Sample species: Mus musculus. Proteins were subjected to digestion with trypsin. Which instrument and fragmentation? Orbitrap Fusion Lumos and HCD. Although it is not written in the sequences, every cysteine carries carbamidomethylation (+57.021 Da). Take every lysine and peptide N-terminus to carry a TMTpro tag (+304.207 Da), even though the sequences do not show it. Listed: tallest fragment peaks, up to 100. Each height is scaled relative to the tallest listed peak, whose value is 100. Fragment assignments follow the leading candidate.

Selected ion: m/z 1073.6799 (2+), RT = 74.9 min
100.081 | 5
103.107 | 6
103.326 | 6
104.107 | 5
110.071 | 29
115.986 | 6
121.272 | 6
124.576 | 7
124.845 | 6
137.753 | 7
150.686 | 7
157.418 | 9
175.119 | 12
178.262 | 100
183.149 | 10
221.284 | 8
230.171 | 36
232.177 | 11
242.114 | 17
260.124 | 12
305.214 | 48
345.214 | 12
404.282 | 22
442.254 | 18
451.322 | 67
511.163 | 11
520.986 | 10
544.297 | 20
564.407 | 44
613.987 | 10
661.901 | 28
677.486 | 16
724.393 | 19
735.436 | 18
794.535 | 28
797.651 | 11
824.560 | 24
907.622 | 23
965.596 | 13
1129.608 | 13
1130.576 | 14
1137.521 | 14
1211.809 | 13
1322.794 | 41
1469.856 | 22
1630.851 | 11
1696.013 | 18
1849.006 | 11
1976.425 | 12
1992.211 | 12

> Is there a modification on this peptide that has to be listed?
No reportable modification.

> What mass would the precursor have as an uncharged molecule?
Subtract 1.00728 from the m/z and multiply the result by 2: 2145.345 Da.

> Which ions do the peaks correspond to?
451.32 is y(1); 564.41 is y(2); 677.49 is y(3); 824.56 is y(4); 794.54 is b(2); 907.62 is b(3); 1322.79 is b(7); 661.90 is b(7)^2+; 1469.86 is b(8); 735.44 is b(8)^2+; 1696.01 is b(10); 305.21 is tag ion

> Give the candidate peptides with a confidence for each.
GKISVNDFIIK
ID confidence: 0.99

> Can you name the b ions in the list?
b2, b3, b7, b8 and b10.

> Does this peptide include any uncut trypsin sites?
1; cleavage was missed after K2.

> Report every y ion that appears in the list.
y1, y2, y3 and y4.

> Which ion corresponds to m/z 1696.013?
That's b(10) at m/z 1696.013, in other words the first 10 residues (GKISVNDFII), charge 1+.